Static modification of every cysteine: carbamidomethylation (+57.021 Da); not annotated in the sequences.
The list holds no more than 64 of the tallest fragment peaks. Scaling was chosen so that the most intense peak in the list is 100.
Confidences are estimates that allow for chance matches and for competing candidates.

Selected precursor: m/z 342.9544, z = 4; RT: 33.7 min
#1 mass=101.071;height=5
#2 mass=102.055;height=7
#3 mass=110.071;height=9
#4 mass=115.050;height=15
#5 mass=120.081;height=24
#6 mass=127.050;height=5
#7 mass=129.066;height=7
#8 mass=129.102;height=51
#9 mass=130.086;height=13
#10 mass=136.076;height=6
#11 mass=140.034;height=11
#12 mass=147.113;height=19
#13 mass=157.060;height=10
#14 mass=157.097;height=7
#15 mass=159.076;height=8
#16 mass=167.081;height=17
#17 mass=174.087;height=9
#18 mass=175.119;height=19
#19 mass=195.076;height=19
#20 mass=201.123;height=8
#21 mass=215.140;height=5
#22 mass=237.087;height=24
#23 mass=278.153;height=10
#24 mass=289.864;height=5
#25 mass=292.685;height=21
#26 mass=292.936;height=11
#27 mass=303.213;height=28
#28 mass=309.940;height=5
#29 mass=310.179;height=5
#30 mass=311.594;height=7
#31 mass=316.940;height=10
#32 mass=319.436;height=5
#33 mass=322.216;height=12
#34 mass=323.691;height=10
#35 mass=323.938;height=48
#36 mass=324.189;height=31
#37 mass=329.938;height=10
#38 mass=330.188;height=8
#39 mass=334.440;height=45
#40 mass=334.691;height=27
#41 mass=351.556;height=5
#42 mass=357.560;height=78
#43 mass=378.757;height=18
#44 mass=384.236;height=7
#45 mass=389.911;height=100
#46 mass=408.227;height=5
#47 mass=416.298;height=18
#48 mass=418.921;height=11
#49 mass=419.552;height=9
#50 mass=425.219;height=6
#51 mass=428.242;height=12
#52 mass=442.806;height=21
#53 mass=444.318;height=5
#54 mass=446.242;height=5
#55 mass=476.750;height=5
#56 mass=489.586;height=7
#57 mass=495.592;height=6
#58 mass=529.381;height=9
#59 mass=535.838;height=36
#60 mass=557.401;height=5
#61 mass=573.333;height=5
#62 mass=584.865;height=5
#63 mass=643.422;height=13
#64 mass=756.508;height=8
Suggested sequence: NSPGEKINLLKR, probability 99%
Elemental formula: C59H105N19O18
Bond coverage: 10 of 11
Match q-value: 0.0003
Source protein: Interferon-inducible double-stranded RNA-dependent protein kinase activator A (PRKRA, O75569)
Residues: 220-231
Precursor neutral mass: 1367.788 Da
Stretches of unproven order: G4-E5
Interpreted peaks: 389.911 (y(10)^3+), 357.560 (y(9)^3+), 535.838 (y(9)^2+), 303.213 (y(2)), 292.685 (y(10)^4+), 442.806 (y(7)^2+), 175.119 (y(1)), 416.298 (y(3)), 378.757 (y(6)^2+), 643.422 (y(5)), 322.216 (y(5)^2+), 292.936 (y(10)^4+ isotope), 418.921 (y(11)^3+), 174.087 (a(2)), 529.381 (y(4)), 756.508 (y(6)), 102.055 (Imm-E)

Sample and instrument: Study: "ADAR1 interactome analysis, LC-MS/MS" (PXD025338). Organism of origin: Homo sapiens. Transduced HEK-293T cells lysed in 1% NP-40; anti-FLAG or anti-MYC immunoprecipitation, urea wash and 8 M urea elution; LC-MS/MS on Q Exactive, searched as human isoforms database. The sample: strain: HEK-293T; material: cells. Peptides were produced with trypsin as the protease. Instrument: Q Exactive; fragmentation: HCD.